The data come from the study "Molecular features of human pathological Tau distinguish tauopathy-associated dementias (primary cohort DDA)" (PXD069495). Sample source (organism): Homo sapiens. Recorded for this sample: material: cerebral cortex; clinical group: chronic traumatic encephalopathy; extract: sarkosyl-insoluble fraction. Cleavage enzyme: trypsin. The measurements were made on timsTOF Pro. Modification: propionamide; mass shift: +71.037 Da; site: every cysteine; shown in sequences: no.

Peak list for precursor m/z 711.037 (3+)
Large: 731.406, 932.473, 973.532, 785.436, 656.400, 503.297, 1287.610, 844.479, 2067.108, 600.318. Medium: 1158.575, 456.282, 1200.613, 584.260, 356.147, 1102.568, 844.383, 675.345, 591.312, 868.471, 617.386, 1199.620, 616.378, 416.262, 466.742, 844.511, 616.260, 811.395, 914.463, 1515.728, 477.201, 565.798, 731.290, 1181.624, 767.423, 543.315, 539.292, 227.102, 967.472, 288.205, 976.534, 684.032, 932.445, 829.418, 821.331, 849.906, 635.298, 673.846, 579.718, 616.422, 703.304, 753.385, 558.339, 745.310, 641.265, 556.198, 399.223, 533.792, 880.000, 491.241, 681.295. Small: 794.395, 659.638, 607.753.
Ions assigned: {"y2": 288.205, "y3": 416.262, "y4": 503.297, "y5": 616.378, "y6": 731.406, "y7": 844.479, "y8": 973.532, "y9": 1102.568, "y10": 1199.620, "y10(2+)": 600.318, "b4": 456.282, "b5": 543.315, "b6": 656.400, "b7": 785.436, "b8": 932.473, "b8(2+)": 466.742, "b10": 1158.575, "b11": 1287.610, "b13": 1515.728, "y10-18": 1181.624, "y10-18(2+)": 591.312, "y14-18(2+)": 829.418, "b7-18": 767.423, "b8-18": 914.463, "b11-18(2+)": 635.298, "b15-17(2+)": 849.906, "internal PE": 227.102, "internal PEE": 356.147, "internal SIEM[+15.9949]": 477.201, "internal PEELD": 584.260}
First choice: KLDVSIEM[+15.9949]PEELDISQLR 99%
Chemical formula: C91H155N23O33S
Theoretical neutral mass: 2130.0878 Da
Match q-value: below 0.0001
Residues whose order the peaks leave open: K1-V4, L17-R18